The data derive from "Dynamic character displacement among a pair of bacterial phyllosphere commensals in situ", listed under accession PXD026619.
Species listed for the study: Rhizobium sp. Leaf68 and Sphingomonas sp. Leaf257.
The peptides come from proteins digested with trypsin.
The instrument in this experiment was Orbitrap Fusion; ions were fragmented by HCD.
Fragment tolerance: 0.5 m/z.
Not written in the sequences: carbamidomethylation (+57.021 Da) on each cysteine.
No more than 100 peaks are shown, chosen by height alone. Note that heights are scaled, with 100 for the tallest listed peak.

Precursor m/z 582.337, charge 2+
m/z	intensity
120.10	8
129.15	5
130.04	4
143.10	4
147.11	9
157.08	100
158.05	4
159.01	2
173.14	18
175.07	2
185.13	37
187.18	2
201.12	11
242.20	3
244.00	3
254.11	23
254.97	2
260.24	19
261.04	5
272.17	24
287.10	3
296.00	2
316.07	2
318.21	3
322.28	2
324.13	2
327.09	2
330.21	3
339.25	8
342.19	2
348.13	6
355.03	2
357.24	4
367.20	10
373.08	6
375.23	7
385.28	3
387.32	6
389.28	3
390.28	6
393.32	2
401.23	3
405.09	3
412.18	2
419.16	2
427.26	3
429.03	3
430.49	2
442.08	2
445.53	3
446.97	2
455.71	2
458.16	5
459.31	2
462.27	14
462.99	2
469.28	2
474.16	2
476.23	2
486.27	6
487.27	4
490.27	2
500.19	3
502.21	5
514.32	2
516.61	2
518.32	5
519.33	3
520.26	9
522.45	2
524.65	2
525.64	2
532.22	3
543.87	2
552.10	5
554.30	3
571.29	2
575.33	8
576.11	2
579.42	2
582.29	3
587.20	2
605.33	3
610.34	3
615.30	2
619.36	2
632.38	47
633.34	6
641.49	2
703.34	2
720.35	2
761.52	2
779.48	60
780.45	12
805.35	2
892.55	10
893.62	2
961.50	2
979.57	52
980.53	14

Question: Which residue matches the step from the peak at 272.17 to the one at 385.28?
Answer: The distance between the peaks is 113.11, which fits the residue mass of leucine or isoleucine (L/I), 113.08.

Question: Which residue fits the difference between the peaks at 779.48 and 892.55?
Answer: The match is leucine or isoleucine (L/I): gap 113.07, residue mass 113.08.

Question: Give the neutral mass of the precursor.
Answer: Taking the proton mass 1.00728 off the m/z and then multiplying by 2 gives 1162.659 Da.

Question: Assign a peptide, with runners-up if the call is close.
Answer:
1. AISLFGLSDIK (prob. 0.99)

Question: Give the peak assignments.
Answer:
mz,ion
120.10,imm(F)
129.15,y1-H2O
147.11,y1
157.08,a2
185.13,b2
242.20,y2-H2O
254.11,b3-H2O
260.24,y2
272.17,b3
367.20,b4-H2O
375.23,y3
385.28,b4
462.27,y4
514.32,b5-H2O
571.29,b6-H2O
575.33,y5
632.38,y6
633.34,y6 isotope
779.48,y7
780.45,y7 isotope
892.55,y8
893.62,y8 isotope
979.57,y9
980.53,y9 isotope

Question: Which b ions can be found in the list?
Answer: b2, b3 and b4.